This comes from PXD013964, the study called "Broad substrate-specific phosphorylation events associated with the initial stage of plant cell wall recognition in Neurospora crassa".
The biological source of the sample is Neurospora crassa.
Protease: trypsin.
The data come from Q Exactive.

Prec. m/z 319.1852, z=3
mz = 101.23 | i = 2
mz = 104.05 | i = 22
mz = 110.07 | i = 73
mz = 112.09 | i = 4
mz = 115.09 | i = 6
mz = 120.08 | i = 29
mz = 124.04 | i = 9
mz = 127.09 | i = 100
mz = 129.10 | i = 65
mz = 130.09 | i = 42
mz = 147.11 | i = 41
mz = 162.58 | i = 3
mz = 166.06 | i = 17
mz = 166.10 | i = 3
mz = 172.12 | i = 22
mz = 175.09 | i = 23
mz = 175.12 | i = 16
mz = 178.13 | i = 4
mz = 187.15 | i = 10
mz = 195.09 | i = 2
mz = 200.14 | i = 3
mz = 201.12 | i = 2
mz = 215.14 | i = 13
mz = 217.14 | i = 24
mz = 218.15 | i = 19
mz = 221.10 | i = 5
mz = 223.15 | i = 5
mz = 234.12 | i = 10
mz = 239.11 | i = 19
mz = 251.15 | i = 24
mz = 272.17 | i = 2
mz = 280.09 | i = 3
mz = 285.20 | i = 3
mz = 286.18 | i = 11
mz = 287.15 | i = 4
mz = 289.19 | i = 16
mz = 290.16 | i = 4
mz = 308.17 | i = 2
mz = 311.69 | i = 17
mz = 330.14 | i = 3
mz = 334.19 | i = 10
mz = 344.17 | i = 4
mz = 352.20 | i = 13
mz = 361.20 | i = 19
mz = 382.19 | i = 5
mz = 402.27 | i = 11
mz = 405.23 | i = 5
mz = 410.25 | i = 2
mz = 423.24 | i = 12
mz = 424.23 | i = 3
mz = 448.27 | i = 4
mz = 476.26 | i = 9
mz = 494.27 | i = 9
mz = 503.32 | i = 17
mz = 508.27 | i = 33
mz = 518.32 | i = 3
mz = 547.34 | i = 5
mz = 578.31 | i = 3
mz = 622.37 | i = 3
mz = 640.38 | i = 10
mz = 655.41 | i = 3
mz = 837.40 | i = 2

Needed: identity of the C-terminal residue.
The residue is lysine (K).

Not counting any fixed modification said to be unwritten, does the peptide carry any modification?
Nope.

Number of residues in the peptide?
Residue count: 9.

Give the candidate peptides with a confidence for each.
AMIHTLAAK - 99%

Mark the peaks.
110.07 imm(H) | 129.10 y1-H2O | 130.09 y1-NH3 | 147.11 y1 | 175.09 a2 | 104.05 imm(M) | 218.15 y2 | 503.32 y5 | 311.69 y6-H2O²⁺ | 289.19 y3 | 352.20 internal IHT | 423.24 internal HTLA | 402.27 y4 | 286.18 internal TLA | 334.19 b6²⁺ | 640.38 y6 | 382.19 internal MIH | 405.23 b8²⁺ | 200.14 y2-H2O | 622.37 y6-H2O | 201.12 y2-NH3

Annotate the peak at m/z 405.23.
Ion: b8²⁺. m/z: 405.23. Corresponds to the first 8 residues (AMIHTLAA), charge 2+.